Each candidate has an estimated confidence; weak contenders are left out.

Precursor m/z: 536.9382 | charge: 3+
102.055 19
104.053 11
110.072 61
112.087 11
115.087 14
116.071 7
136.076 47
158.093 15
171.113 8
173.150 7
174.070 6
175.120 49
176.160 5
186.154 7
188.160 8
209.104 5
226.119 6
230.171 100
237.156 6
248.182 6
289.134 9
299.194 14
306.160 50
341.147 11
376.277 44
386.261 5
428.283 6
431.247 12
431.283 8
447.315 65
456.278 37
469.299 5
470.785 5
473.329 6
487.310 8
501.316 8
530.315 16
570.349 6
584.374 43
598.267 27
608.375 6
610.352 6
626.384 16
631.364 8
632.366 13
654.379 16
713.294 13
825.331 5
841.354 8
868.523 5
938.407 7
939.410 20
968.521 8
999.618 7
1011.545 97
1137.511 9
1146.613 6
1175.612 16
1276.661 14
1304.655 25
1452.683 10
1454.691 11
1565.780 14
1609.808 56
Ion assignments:
y1 175.120
y2 306.160
y4 598.267
y5 713.294
y6 841.354
y7 938.407
b2^2+ 237.156
b7 1011.545
y1-17 158.093
y2-17 289.134
b2-17 456.278
b4-17 654.379
PQD internal 341.147
E immonium 102.055
M immonium 104.053
R-17 immonium 112.087
Y immonium 136.076
whole tag 230.171
Best hit: [TMT6plex]-SRPTPQDYEMR - 99%
Modified residues: a TMT 6/10/11-plex tag on the N-terminus
Chemical formula: C65[13C]4H110N19[15N]O22S
Calculated mass: 1607.7929 Da
Error: -0.1 ppm
Intensity explained: 45%
Cleavages seen: 7 of 10
Organism: Homo sapiens
Neutral mass: 1607.793 Da
Order not shown by the fragments: S1-R2, P3-T4, Y8-E9

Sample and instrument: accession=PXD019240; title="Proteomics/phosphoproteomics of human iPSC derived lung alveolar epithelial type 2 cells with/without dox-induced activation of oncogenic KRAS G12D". The sample material stems from Homo sapiens. Experimental condition: strain: iPSC line with NKX2-1 GFP and SFTPC tdTomato reporters; material: iPSC-derived alveolar epithelial type 2 cells; genotype: doxycycline-inducible KRAS G12D in AAVS1; extract: whole proteome; tmt mix: doxycycline vs vehicle. Proteins were subjected to digestion with trypsin. Acquisition was done on Q Exactive HF-X. These are deconvoluted peaks, so an ion of higher charge, the precursor included, can appear at its 1+ m/z.